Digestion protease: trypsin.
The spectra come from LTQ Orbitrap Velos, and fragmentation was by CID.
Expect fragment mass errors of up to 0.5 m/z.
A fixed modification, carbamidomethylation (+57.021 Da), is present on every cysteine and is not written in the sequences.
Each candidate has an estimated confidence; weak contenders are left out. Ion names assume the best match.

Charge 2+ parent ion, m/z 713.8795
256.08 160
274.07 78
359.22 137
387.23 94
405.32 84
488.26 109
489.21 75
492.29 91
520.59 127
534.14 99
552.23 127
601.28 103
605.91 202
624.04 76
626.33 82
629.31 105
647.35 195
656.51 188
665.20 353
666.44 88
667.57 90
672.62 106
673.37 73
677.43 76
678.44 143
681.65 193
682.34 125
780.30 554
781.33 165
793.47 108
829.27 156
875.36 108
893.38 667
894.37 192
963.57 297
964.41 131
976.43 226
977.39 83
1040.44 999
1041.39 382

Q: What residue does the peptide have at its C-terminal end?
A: It is lysine (K).

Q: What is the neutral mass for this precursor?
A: The m/z less the proton mass (1.00728), all multiplied by 2, is 1425.744 Da.

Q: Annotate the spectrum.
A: {"y4": 552.23, "y5 +L": 665.20, "y6 +D": 780.30, "y7 +L": 893.38, "y8 +F": 1040.44, "y8^2": 520.59, "y10^2 +GI": 605.91, "y11^2 +T": 656.51, "b3 +DTG": 274.07, "b5 +IF": 534.14, "b8 +LDL": 875.36, "b3-18": 256.08, "b6-18": 629.31, "b4 or y3-18": 387.23, "y6+i": 781.33, "y7+i": 894.37, "y8+i": 1041.39}

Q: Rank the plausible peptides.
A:
1. DTGIFLDLM(+15.99)HLK(+8.01) (firm)

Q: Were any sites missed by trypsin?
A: Zero.

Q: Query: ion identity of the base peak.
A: The ion y8 accounts for m/z 1040.44: the last 8 residues (FLDLMHLK), charge 1+.

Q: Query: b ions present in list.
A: b3, b5 and b8.

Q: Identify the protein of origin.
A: X-ray repair cross-complementing protein 6 (XRCC6, P12956), residues 195 to 206.